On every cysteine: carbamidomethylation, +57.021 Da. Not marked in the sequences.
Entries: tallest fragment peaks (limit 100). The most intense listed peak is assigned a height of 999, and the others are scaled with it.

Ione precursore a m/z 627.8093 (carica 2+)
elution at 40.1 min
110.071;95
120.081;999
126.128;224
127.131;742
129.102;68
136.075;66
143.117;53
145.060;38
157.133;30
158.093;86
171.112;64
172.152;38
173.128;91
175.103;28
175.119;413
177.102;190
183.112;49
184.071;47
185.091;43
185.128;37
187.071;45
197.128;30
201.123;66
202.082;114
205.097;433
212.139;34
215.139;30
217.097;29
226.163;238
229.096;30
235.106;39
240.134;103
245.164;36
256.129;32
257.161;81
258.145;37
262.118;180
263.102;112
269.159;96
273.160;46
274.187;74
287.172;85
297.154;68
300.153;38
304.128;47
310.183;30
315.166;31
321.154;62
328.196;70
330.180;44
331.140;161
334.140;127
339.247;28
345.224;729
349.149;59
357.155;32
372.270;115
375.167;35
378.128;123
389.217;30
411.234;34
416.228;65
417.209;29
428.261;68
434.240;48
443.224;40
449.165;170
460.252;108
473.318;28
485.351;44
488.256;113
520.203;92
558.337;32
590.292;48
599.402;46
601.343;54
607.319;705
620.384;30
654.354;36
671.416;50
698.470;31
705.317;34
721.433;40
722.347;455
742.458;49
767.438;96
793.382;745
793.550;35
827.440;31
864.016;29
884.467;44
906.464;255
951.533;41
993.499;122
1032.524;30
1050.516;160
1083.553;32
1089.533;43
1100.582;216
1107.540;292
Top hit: FGGSLADFDAVR
Confidence in the match: 99%
PTMs: none; Monoisotopic mass: 1253.6041 Da; Precursor error: -0.0 ppm; Intensity explained: 67%; Bonds covered: 11 of 11; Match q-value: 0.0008; Precursor neutral mass: 1253.604 Da
Peaks accounted for: 120.081: F immonium; 143.117: internal AV-28; 145.060: internal GS; 157.133: internal LA-28; 158.093: y1-17; 171.112: internal AV; 173.128: internal SL-28; 175.119: y1; 177.102: a2; 183.112: internal SL-18; 184.071: internal GGS-18; 185.128: internal LA; 187.071: internal AD; 201.123: internal SL; 202.082: internal GGS; 205.097: b2; 235.106: internal DF-28; 240.134: internal GSL-18; 257.161: y2-17; 258.145: internal GSL; 262.118: b3; 263.102: internal DF; 274.187: y2; 300.153: internal LAD; 315.166: internal GGSL; 321.154: a4; 328.196: y3-17; 331.140: b4-18; 334.140: internal ADF; 345.224: y3; 349.149: b4; 378.128: internal DFD; 443.224: y4-17; 449.165: internal ADFD; 460.252: y4; 590.292: y5-17; 607.319: y5; 705.317: y6-17; 722.347: y6; 793.382: y7; 906.464: y8; 993.499: y9; 1050.516: y10; 1089.533: y11-18; 1107.540: y11

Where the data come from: Sampled organism(s): Actinosynnema pretiosum. Mycelial lysate incubated with probe, UV 365 nm crosslinking, click to biotin-azide, streptavidin enrichment, on-bead trypsin digestion, TMT 126 (dead-YNE) / 127 (QG-YNE) labelling; nanoLC PepMap C18, Orbitrap Fusion Lumos. Experimental condition: strain: ATCC 31280; material: mycelium cell lysate; genotype: wild type; extract: photoaffinity probe pull-down, streptavidin enrichment; tmt mix: dead-YNE control probe (126) and QG-YNE AP-3 probe (127). Proteins were proteolysed with trypsin. Spectra were recorded on Orbitrap Fusion Lumos using HCD fragmentation.